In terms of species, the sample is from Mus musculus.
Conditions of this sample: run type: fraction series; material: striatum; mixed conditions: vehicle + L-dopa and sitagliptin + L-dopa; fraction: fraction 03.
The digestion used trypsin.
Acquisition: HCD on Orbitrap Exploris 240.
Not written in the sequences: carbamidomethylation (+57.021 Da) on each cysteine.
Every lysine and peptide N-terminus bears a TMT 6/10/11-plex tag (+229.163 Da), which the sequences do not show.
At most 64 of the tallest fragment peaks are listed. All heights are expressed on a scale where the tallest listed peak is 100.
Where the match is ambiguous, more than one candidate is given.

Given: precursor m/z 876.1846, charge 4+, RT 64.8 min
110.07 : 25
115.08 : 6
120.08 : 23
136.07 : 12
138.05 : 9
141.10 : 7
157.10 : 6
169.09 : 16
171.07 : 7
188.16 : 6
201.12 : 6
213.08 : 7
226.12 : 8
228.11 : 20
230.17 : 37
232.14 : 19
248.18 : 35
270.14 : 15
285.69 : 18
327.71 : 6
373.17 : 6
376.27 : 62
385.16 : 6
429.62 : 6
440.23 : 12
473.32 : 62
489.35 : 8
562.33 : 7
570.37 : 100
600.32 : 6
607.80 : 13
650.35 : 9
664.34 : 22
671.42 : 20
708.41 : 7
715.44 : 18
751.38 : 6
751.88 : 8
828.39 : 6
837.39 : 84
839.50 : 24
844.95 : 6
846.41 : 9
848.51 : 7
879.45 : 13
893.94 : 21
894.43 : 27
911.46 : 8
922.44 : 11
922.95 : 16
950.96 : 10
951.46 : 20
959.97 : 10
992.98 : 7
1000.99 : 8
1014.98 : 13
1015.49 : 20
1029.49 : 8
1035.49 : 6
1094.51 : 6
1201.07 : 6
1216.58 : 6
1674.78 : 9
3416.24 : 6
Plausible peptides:
* GSHRPDYTALSSGDIGGQTGVDFDPATPPK 0.99
Mods: only the fixed ones
Precursor error: -13.8 ppm
Share of listed intensity explained: 75%
Bonds covered: 15 of 29
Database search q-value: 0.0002
Protein match: Leucine zipper putative tumor suppressor 1 (Lzts1, P60853)
Species: Mus musculus
Measured neutral mass: 3500.709 Da
Stretches of unproven order: G1-D6, Y7-A9, G13-D14, T19-D22, F23-D24, P25-A26
Matched peaks: y1 = 376.27; y2 = 473.32; y3 = 570.37; y3^2+ = 285.69; y4 = 671.42; y6 = 839.50; y18^2+ = 1000.99; b6 = 879.45; b6^2+ = 440.23; b9^2+ = 607.80; b10^2+ = 664.34; b12^2+ = 751.38; b14^2+ = 837.39; b15^2+ = 893.94; b16^2+ = 922.44; b17^2+ = 950.96; b18^2+ = 1014.98; b22^2+ = 1201.07; b4-NH3 = 650.35; b14-H2O^2+ = 828.39; internal PA-CO = 141.10; internal GV = 157.10; internal PA = 169.09; internal LS = 201.12; internal PD = 213.08; internal PAT = 270.14; internal SGDI = 373.17; internal DPAT = 385.16; immonium H = 110.07; immonium F = 120.08; immonium Y = 136.07; cleaved tag = 230.17; b12^2+ M+1 = 751.88; b15^2+ M+1 = 894.43; b16^2+ M+1 = 922.95; b17^2+ M+1 = 951.46; b18^2+ M+1 = 1015.49